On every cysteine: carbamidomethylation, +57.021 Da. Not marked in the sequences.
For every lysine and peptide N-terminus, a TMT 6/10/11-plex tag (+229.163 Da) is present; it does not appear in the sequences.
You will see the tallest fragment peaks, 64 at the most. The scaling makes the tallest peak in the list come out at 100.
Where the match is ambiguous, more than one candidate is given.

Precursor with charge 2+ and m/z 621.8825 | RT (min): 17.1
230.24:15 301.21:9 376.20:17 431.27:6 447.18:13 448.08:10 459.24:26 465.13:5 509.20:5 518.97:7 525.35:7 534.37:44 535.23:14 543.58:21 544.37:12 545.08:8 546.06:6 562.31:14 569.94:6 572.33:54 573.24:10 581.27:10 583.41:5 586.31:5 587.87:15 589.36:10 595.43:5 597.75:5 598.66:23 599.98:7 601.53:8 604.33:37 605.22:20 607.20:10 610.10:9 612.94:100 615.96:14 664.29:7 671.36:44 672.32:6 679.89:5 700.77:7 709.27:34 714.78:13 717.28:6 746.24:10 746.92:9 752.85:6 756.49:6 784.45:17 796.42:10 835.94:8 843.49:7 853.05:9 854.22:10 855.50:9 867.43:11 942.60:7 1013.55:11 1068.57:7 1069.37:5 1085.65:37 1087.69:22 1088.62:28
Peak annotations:
376.20  y1 +K
447.18  y2 +A
534.37  y3 +S
671.36  y4 +H
784.45  y5 +L
855.50  y6 +A
942.60  y7 +S
301.21  b1 +A
459.24  b3 +SA
572.33  b4 +L
709.27  b5 +H
796.42  b6 +S
867.43  b7 +A
431.27  a3
612.94  prec-H2O(2+)
535.23  y3 isotope
573.24  b4 isotope
672.32  y4 isotope
Peptide call: ASALHSAK (99%)
Molecular formula: C49[13C]8H97N13[15N]2O15
Theoretical neutral mass: 1241.7498 Da
Precursor error: +0.5 ppm
Cleavages seen: 7 of 7
Protein match: Matrix metalloproteinase-24 (MMP24, Q9Y5R2)
Order not fixed by the main ion series: none

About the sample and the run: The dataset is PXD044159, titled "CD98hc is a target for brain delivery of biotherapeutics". The sample comes from Homo sapiens. enzyme=trypsin. MS instrument: Orbitrap Fusion | fragmentation: CID. Fragment m/z values are accurate only to about 0.5.